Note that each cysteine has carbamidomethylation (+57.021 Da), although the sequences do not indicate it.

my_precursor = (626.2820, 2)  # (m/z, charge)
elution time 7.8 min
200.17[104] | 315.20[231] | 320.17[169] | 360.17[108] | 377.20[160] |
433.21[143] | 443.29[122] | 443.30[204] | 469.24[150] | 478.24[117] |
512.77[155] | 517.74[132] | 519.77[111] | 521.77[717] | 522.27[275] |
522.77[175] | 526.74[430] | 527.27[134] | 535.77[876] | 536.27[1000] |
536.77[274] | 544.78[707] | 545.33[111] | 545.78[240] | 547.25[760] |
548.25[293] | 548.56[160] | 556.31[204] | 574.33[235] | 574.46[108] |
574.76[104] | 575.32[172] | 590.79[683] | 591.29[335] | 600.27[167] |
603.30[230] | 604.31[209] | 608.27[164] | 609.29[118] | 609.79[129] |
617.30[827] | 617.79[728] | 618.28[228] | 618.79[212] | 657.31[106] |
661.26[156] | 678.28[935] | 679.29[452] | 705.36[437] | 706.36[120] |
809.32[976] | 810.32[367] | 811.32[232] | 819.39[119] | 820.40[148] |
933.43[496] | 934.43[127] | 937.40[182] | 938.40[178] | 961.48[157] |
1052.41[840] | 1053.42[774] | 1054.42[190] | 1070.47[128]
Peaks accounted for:
y4 433.21
y5 547.25
y6 678.28
y7 809.32
y8 937.40
y8^2+ 469.24
y9 1052.41
y9^2+ 526.74
y10^2+ 590.79
b2 200.17
b3 315.20
b4 443.30
b5 574.33
b6 705.36
b7 819.39
b9 933.43
b10 1070.47
b10^2+ 535.77
y6-NH3 661.26
b5-H2O 556.31
precursor-H2O^2+ 617.30
y5 iso1 548.25
y6 iso1 679.29
b6 iso1 706.36
y7 iso1 810.32
b9 iso1 934.43
Candidates, best first:
* AKDKMMNGGHY [near certain]
Modified residues: none | Chemical formula: C52H82N16O16S2 | Precursor mass error: -3.3 ppm | Organism: Homo sapiens

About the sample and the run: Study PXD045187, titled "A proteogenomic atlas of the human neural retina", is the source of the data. Organism(s): Homo sapiens. The sample: material: neural retina; clinical group: healthy (no visual impairment). Digestion enzyme: chymotrypsin. Spectra from timsTOF Pro 2. The fragment scans are low resolution (about ±0.5 m/z).